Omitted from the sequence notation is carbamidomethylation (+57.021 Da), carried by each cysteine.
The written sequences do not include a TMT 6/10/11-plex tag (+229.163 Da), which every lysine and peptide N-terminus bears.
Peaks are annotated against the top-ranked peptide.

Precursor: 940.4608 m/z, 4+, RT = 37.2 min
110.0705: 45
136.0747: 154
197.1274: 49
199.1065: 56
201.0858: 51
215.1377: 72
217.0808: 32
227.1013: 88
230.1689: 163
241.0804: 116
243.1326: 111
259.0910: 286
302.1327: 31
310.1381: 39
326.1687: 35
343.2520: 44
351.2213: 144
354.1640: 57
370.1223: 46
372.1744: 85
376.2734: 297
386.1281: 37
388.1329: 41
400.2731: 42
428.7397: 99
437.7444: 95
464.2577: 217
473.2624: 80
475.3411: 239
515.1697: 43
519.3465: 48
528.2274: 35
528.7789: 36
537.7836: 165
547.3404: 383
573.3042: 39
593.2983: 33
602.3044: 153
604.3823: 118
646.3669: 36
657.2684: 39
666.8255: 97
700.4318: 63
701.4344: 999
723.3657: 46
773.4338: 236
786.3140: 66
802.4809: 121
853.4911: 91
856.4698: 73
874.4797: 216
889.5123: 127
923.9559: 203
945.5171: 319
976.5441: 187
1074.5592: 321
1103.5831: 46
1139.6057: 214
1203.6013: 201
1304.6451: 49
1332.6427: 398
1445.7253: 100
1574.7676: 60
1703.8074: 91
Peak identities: 136.0747 = imm Y; 199.1065 = TP internal; 201.0858 = AE internal; 215.1377 = EL-CO internal; 217.0808 = SE internal; 227.1013 = PE internal; 230.1689 = intact tag; 241.0804 = EE-H2O internal; 243.1326 = EL internal; 259.0910 = EE internal; 302.1327 = ETA internal; 326.1687 = PEV internal; 343.2520 = b1; 351.2213 = y4^2; 354.1640 = EEL-H2O internal; 370.1223 = EEE-H2O internal; 372.1744 = EEL internal; 376.2734 = y1; 388.1329 = EEE internal; 400.2731 = b2; 475.3411 = y2; 519.3465 = a3; 528.2274 = PETAE internal; 547.3404 = b3; 604.3823 = y3; 657.2684 = PETAEE internal; 701.4344 = y4; 773.4338 = b5; 802.4809 = y5; 856.4698 = b6-H2O; 874.4797 = b6; 889.5123 = y6; 945.5171 = b7; 976.5441 = y7; 1074.5592 = b8; 1139.6057 = y8; 1203.6013 = b9; 1304.6451 = a10; 1332.6427 = b10; 1445.7253 = b11; 1574.7676 = b12; 1703.8074 = b13
Top candidate: IGFPETAEEELEEIASENSDSIYSSTPEVK, very high
PTMs: only the fixed ones; Calculated monoisotopic mass: 3757.8351 Da; Mass error: -5.6 ppm; Bonds covered: 20 of 29; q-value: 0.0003; Residues whose order the peaks leave open: P4-E5, I14-I22

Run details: Proteolysis was carried out with trypsin. Frag. method: HCD.